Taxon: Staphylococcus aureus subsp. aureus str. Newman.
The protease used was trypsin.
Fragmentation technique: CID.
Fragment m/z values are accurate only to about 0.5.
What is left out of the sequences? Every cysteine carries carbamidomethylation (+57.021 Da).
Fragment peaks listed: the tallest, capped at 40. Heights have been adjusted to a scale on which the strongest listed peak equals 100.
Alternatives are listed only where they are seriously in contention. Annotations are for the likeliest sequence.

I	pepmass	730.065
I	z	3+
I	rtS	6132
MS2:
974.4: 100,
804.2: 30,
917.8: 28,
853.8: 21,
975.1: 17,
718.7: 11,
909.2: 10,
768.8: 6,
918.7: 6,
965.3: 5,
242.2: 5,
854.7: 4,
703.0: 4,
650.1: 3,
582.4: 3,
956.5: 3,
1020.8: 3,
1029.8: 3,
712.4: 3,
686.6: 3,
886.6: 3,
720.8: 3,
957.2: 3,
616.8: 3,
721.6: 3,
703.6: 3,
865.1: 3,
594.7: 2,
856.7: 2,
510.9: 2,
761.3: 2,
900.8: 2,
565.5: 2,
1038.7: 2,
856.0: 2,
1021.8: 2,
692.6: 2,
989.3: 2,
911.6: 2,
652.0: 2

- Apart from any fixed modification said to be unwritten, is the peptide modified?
  Modifications to report: none.

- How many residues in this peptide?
  Peptide length = 19 residues.

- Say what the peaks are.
  510.9 -> y8++, 565.5 -> b5-NH3, 582.4 -> b5, 616.8 -> y10++, 703.0 -> y12++, 804.2 -> y14++, 853.8 -> y15++, 917.8 -> y16++, 956.5 -> b9, 974.4 -> y17++, 1020.8 -> y8, 1021.8 -> y8 isotope

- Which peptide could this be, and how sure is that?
  LQLQVAMGDVLPYKQEDIK
Estimated confidence: secure

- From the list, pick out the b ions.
  b5 and b9.

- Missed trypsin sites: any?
  The peptide has 1, after K14.

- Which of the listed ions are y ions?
  y8, y10, y12, y14, y15, y16 and y17.

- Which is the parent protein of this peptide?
  Biotin carboxylase (QU38_09300, A0AA40JNC2), residues 311 to 329 (shared; other genes: 5).